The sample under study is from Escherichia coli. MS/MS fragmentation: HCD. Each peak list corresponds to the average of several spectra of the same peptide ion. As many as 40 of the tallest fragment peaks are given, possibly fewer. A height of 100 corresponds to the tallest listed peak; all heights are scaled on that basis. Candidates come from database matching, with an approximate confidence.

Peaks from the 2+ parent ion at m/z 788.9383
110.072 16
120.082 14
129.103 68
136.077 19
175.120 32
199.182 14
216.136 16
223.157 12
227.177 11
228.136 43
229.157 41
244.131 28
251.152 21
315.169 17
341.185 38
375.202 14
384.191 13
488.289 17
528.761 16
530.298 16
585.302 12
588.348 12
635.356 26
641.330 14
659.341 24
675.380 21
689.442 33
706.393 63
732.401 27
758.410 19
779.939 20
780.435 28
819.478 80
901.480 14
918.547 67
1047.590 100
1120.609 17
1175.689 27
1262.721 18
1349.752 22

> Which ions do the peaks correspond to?
- F immonium, 120.082
- y1, 175.120
- int SK, 216.136
- b2, 228.136
- b3, 315.169
- y3, 375.202
- b4-H2O, 384.191
- y4, 488.289
- b5, 530.298
- y10²⁺, 588.348
- y5, 635.356
- b6-H2O, 641.330
- b6, 659.341
- y12²⁺, 675.380
- y6, 706.393
- y13²⁺, 732.401
- b7, 758.410
- precursor-H2O²⁺, 779.939
- precursor-NH3²⁺, 780.435
- y7, 819.478
- y8, 918.547
- y9, 1047.590
- y10, 1175.689
- y11, 1262.721
- y12, 1349.752

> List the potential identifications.
1) LNSSKEVIAFLAER: almost certain

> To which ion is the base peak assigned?
That's y9 at m/z 1047.590, in other words the last 9 residues (EVIAFLAER), charge 1+.